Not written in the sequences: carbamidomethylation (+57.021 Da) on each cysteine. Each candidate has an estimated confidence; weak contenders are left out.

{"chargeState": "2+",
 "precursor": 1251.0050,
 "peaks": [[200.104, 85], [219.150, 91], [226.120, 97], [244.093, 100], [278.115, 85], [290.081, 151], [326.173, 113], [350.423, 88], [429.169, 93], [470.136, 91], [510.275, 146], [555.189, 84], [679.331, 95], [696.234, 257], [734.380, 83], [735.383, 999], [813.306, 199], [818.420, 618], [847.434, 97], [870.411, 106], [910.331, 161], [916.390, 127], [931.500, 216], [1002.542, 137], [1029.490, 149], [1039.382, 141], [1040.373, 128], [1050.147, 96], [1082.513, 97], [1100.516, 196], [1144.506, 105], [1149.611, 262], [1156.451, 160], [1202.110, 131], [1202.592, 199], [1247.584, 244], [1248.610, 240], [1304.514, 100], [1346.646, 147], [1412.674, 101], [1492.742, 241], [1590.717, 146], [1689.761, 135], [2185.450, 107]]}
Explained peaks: 510.275 y4; 735.383 y6; 916.390 y7; 1029.490 y8; 1100.516 y9; 1247.584 y10; 1346.646 y11; 1590.717 y13; 1689.761 y14; 290.081 b2; 818.420 y7-H3PO4; 931.500 y8-H3PO4; 1002.542 y9-H3PO4; 1082.513 y9-H2O; 1149.611 y10-H3PO4; 1492.742 y13-H3PO4; 813.306 b7-H3PO4; 1156.451 b10-H3PO4; 226.120 int(PQ); 326.173 int(PEV)
Peptide: ECES[Phospho]PEVDEVFALT[Phospho]PQTEEK[Label:2H(4)]
How sure: almost certain
Theoretical neutral mass: 2499.9944 Da
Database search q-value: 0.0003
Protein's organism: Homo sapiens
Precursor neutral mass: 2499.995 Da
Stretches of unproven order: E1-C2, E3-E6, D8-E9, P15-Q16, T17-K20

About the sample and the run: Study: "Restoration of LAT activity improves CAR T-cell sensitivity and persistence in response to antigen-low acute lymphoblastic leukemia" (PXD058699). The sample originates from Homo sapiens. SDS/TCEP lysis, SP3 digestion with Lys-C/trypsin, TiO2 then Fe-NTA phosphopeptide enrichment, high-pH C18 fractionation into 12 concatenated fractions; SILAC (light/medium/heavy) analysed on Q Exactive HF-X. Proteolytic enzyme: trypsin. Note that the instrument was Q Exactive HF-X. Fragment m/z values are singly charged equivalents where a charge could be assigned, and as recorded otherwise.